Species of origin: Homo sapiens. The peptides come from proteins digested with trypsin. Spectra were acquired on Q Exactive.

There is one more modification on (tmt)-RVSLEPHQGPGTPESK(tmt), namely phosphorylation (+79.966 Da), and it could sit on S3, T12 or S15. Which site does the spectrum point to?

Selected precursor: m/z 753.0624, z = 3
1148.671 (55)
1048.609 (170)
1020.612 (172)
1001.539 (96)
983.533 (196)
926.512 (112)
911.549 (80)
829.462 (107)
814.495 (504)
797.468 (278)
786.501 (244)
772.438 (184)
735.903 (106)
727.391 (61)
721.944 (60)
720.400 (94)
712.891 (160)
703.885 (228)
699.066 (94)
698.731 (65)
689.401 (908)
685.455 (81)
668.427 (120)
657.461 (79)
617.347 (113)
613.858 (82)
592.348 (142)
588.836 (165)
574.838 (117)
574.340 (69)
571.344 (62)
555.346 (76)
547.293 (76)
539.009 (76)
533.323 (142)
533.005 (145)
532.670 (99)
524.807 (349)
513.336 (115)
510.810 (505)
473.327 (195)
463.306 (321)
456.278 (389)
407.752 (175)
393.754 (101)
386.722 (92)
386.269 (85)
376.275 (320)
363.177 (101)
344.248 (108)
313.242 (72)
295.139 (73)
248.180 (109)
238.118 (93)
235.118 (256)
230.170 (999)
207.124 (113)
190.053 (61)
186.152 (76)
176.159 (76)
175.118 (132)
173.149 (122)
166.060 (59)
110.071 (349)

The fragment evidence, y2+ at 463.306, y3+ at 592.348 and y4+ at 689.401, agrees with T12 but not with S15. b6++ at 456.278, b7++ at 524.807 and b5+ at 814.495 can be matched with the modification on T12, but not with it on S3. site: T12 | peptide: (tmt)-RVSLEPHQGPGT(ph)PESK(tmt).

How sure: very high, 99%
Marked peaks: 110.071 H immonium, 207.124 int PH-CO, 230.170 tag ion, 235.118 int PH, 363.177 int PHQ, 376.275 y1+, 386.269 b1+, 386.722 y5-H3PO4++, 407.752 b5++, 456.278 b6++, 463.306 y2+, 524.807 b7++, 555.346 b3-NH3+, 574.340 y3-H2O+, 588.836 b8++, 592.348 y3+, 617.347 b9++, 657.461 a4+, 668.427 b4-NH3+, 685.455 b4+, 689.401 y4+, 720.400 precursor-H3PO4+++, 735.903 b12-H3PO4++, 772.438 y5-H3PO4+, 786.501 a5+, 797.468 b5-NH3+, 814.495 b5+, 829.462 y6-H3PO4+, 911.549 b6+, 926.512 y7-H3PO4+, 983.533 y8-H3PO4+, 1020.612 a7+, 1048.609 b7+